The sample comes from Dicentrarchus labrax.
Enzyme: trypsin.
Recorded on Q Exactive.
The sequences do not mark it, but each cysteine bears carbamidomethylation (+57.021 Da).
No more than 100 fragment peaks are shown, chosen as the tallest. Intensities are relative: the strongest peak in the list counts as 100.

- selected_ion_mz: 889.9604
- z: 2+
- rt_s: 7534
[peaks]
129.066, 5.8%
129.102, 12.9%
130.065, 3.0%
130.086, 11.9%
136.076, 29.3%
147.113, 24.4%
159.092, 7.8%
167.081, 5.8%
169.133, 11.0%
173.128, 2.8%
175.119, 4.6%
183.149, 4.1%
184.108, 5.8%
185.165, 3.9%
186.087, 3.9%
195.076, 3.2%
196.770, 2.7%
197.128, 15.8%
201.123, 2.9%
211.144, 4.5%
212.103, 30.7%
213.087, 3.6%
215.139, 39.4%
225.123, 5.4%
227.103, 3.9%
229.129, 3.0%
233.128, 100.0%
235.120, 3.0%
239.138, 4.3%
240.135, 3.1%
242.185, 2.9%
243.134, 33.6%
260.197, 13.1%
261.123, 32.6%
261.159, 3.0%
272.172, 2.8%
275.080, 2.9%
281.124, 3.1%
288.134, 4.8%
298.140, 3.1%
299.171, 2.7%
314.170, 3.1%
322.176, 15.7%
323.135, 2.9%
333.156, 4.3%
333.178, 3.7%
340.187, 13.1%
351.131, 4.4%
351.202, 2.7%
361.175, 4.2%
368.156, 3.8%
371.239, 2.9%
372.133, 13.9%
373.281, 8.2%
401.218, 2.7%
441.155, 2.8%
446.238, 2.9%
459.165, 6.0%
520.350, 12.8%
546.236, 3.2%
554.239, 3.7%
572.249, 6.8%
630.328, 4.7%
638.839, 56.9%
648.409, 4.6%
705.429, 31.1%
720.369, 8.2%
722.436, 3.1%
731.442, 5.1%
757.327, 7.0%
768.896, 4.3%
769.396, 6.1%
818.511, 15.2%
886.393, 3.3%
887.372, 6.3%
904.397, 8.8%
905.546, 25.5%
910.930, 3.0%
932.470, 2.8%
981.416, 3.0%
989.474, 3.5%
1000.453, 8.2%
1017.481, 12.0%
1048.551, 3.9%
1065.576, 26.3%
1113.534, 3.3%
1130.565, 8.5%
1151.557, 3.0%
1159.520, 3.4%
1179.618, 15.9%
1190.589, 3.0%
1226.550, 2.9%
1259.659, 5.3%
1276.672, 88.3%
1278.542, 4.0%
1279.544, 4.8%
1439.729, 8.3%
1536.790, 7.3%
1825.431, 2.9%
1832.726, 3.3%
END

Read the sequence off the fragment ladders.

A precursor at m/z 889.9604 with charge 2+ means a neutral mass of 1777.906 Da.

y series, read from the C-terminus, starting from water plus a proton (19.018):
y1 147.113: +128.095 = K
y2 260.197: +113.084 = L/I
y3 373.281: +113.084 = L/I
y4 520.350: +147.069 = F
y5 648.409: +128.059 = Q
y6 705.429: +57.020 = G
y7 818.511: +113.082 = L/I
y8 905.546: +87.035 = S
y9 1065.576: +160.030 = C(+57.02)
y10 1179.618: +114.042 = N
y11 1276.672: +97.054 = P
y12 1439.729: +163.057 = Y
y13 1536.790: +97.061 = P
Last y ion to MH+: 242.12 = a gap that may be E + L/I, or K + N (this step gives no order)

b fragments, read from the N-terminus, starting with one proton (1.007):
b2 243.134: +242.127 = a gap that may be E + L/I, or K + N (this step gives no order)
b3 340.187: +97.053 = P

These singly charged ions give only part of the sequence: [242.127]PYPNCSLGQFLLK. Mass does not tell L from I, so L stands for either.

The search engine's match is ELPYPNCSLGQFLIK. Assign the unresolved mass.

The gap of 242.127 is EL, calculated 242.127.
Total: 1777.907 Da calculated, 1777.906 Da from the precursor.

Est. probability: 0.99
Assigned peaks: 233.128 (internal PY-CO), 1276.672 (y11), 638.839 (y11 2+), 215.139 (a2), 243.134 (b2), 261.123 (internal PY), 705.429 (y6), 212.103 (internal PN), 136.076 (imm. Y), 1065.576 (y9), 905.546 (y8), 147.113 (y1), 1179.618 (y10), 322.176 (b3-H2O), 818.511 (y7), 372.133 (internal PNC), 260.197 (y2), 340.187 (b3), 129.102 (y1-H2O), 520.350 (y4), 130.086 (y1-NH3), 1439.729 (y12), 373.281 (y3), 720.369 (y12 2+), 1536.790 (y13), 572.249 (internal PNCSL), 769.396 (y13 2+ 13C), 459.165 (internal PNCS), 184.108 (internal PN-CO), 225.123 (b2-H2O), 630.328 (y11-NH3 2+), 648.409 (y5), 211.144 (internal LP), 768.896 (y13 2+), 333.156 (internal GQF), 183.149 (internal LP-CO), 1048.551 (y9-NH3), 186.087 (internal GQ), 261.159 (internal FL), 275.080 (internal NC), 446.238 (internal LGQF), 201.123 (internal SL), 242.185 (y2-H2O), 173.128 (internal SL-CO), 299.171 (internal LGQ)